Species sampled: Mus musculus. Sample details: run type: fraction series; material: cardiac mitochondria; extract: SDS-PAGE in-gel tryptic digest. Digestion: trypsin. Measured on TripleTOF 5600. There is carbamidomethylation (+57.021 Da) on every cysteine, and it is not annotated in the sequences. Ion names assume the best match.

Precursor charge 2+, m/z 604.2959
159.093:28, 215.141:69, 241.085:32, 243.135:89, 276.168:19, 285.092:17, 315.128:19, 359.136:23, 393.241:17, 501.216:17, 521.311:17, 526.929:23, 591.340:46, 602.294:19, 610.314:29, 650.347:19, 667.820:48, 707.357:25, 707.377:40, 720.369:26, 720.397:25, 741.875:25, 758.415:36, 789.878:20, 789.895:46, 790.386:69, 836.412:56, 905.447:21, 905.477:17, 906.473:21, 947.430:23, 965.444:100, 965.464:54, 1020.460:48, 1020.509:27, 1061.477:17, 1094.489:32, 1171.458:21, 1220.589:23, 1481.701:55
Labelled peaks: 521.311 is y(4), 650.347 is y(5), 707.377 is y(6), 836.412 is y(7), 965.464 is y(8), 1094.489 is y(9), 243.135 is b(2), 501.216 is b(4), 1061.477 is b(9), 947.430 is y(8)-H2O, 215.141 is a(2), 315.128 is internal GEQ
Assignment: LEEEGEQFVK
ID confidence: 99%
Other candidates: n/a
Modified residues: none | Theoretical neutral mass: 1206.5768 Da | Mass error: +0.3 ppm | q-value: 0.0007 | Species: Mus musculus | Precursor neutral mass: 1206.577 Da